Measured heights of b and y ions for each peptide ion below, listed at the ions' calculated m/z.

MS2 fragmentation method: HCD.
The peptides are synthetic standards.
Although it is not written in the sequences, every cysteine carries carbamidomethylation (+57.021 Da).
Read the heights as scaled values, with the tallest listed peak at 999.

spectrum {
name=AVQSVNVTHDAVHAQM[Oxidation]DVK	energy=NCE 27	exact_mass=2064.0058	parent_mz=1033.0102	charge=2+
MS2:
844.398 (500) (y7)
910.423 (999) (b17^2)
959.957 (749) (b18^2)
1221.622 (500) (b12)
1367.637 (500) (y12)
1580.749 (250) (y14)
}

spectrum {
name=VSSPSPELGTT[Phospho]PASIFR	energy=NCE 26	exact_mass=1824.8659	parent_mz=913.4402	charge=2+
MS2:
175.119 (60) (y1)
274.140 (30) (b3)
322.187 (60) (y2)
435.271 (40) (y3)
458.225 (110) (b5)
522.303 (60) (y4)
684.320 (70) (b7)
684.832 (490) (y12^2)
690.393 (470) (y6)
728.348 (50) (y13^2)
776.874 (999) (y14^2)
797.404 (80) (b8)
820.390 (529) (y15^2)
871.407 (60) (y7)
972.455 (80) (y8)
1029.476 (380) (y9)
1142.561 (170) (y10)
1368.656 (320) (y12)
1455.688 (60) (y13)
1552.741 (70) (y14)
}

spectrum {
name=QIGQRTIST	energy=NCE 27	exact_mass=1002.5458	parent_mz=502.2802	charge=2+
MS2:
120.066 (400) (y1)
207.098 (749) (y2)
242.150 (260) (b2)
299.171 (80) (b3)
320.182 (140) (y3)
342.693 (40) (b6^2)
381.709 (90) (y7^2)
399.235 (60) (b7^2)
438.251 (20) (y8^2)
442.751 (160) (b8^2)
577.330 (110) (y5)
583.331 (10) (b5)
684.379 (30) (b6)
705.389 (50) (y6)
762.410 (999) (y7)
797.463 (120) (b7)
875.495 (60) (y8)
884.495 (30) (b8)
}

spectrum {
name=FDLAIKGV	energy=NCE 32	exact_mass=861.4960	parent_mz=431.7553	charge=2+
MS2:
118.086 (30) (y1)
175.108 (40) (y2)
263.103 (599) (b2)
300.708 (10) (y6^2)
303.203 (999) (y3)
376.187 (100) (b3)
416.287 (310) (y4)
447.224 (40) (b4)
487.324 (310) (y5)
600.408 (250) (y6)
715.435 (140) (y7)
}

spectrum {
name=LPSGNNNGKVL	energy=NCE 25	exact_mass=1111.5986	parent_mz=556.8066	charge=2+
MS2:
132.102 (29) (y1)
211.144 (86) (b2)
231.170 (228) (y2)
298.176 (29) (b3)
441.725 (86) (b9^2)
451.738 (29) (y9^2)
491.259 (999) (b10^2)
500.265 (999) (y10^2)
697.326 (29) (b7)
754.348 (114) (b8)
815.437 (57) (y8)
882.443 (314) (b9)
902.469 (257) (y9)
999.522 (114) (y10)
}

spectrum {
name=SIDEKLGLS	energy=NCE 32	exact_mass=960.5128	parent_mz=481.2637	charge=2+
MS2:
106.050 (170) (y1)
201.123 (450) (b2)
219.134 (40) (y2)
316.150 (90) (b3)
389.239 (40) (y4)
517.334 (210) (y5)
646.377 (190) (y6)
686.372 (20) (b6)
743.393 (170) (b7)
761.404 (999) (y7)
856.477 (30) (b8)
874.488 (10) (y8)
}

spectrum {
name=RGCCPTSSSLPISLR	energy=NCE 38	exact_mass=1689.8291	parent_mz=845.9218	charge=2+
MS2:
175.119 (999) (y1)
214.130 (30) (b2)
288.203 (140) (y2)
374.160 (90) (b3)
375.235 (130) (y3)
393.248 (70) (y7^2)
410.165 (30) (b7^2)
488.319 (40) (y4)
534.191 (200) (b4)
585.372 (340) (y5)
602.266 (50) (b11^2)
698.456 (70) (y6)
732.292 (70) (b6)
785.488 (90) (y7)
819.324 (40) (b7)
872.520 (160) (y8)
906.356 (110) (b8)
959.552 (180) (y9)
993.388 (410) (b9)
1060.600 (50) (y10)
1106.472 (699) (b10)
1157.652 (509) (y11)
1316.609 (100) (b12)
1317.683 (150) (y12)
1403.641 (50) (b13)
1477.714 (70) (y13)
1516.725 (70) (b14)
1534.735 (230) (y14)
}

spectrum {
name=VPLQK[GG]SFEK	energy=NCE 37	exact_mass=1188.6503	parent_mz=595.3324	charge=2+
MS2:
147.113 (569) (y1)
197.128 (370) (b2)
276.155 (160) (y2)
423.224 (100) (y3)
510.256 (539) (y4)
545.798 (769) (y8^2)
752.394 (699) (y5)
880.452 (719) (y6)
993.536 (999) (y7)
1090.589 (480) (y8)
}

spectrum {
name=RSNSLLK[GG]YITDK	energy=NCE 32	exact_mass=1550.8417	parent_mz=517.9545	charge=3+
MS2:
147.113 (210) (y1)
223.111 (20) (b4^2)
262.140 (230) (y2)
279.653 (30) (b5^2)
320.171 (10) (y5^2)
358.183 (100) (b3)
363.187 (609) (y3)
441.240 (120) (y6^2)
445.215 (859) (b4)
457.264 (90) (b7^2)
476.271 (400) (y4)
497.782 (120) (y7^2)
538.796 (40) (b8^2)
558.299 (999) (b5)
639.335 (979) (y5)
671.383 (789) (b6)
881.473 (559) (y6)
913.521 (90) (b7)
994.557 (260) (y7)
1076.585 (30) (b8)
}

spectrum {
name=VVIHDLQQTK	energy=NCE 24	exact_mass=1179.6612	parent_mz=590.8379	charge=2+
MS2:
147.113 (60) (y1)
199.144 (260) (b2)
248.160 (80) (y2)
312.228 (60) (b3)
376.219 (30) (y3)
435.227 (480) (y7^2)
449.287 (90) (b4)
491.769 (999) (y8^2)
504.278 (30) (y4)
541.304 (180) (y9^2)
564.314 (70) (b5)
617.362 (90) (y5)
677.398 (20) (b6)
732.389 (290) (y6)
805.457 (70) (b7)
869.448 (460) (y7)
933.515 (80) (b8)
982.532 (290) (y8)
1034.563 (20) (b9)
}

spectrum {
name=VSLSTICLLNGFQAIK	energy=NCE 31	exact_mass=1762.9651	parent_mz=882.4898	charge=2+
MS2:
147.113 (130) (y1)
187.108 (190) (b2)
260.197 (90) (y2)
300.192 (40) (b3)
331.234 (120) (y3)
459.293 (160) (y4)
488.271 (30) (b5)
606.361 (60) (y5)
663.382 (280) (y6)
761.386 (40) (b7)
777.425 (420) (y7)
789.440 (40) (y14^2)
890.509 (370) (y8)
1003.594 (250) (y9)
1163.624 (999) (y10)
1276.708 (539) (y11)
1377.756 (260) (y12)
1464.788 (240) (y13)
}

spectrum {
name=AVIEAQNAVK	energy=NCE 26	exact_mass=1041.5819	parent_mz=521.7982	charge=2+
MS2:
147.113 (130) (y1)
171.113 (739) (b2)
246.181 (50) (y2)
284.197 (210) (b3)
317.218 (40) (y3)
380.203 (10) (y7^2)
413.239 (80) (b4)
431.261 (90) (y4)
436.745 (939) (y8^2)
484.277 (30) (b5)
486.280 (30) (y9^2)
559.320 (150) (y5)
630.357 (809) (y6)
726.378 (50) (b7)
759.400 (999) (y7)
797.415 (20) (b8)
872.484 (899) (y8)
896.484 (10) (b9)
}

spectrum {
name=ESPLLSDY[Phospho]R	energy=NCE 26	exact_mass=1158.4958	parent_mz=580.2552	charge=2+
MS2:
175.119 (10) (y1)
217.082 (40) (b2)
314.135 (10) (b3)
418.149 (140) (y2)
427.219 (40) (b4)
472.218 (999) (y7^2)
515.734 (50) (y8^2)
533.176 (90) (y3)
540.303 (30) (b5)
620.208 (559) (y4)
733.292 (380) (y5)
846.376 (90) (y6)
943.428 (130) (y7)
}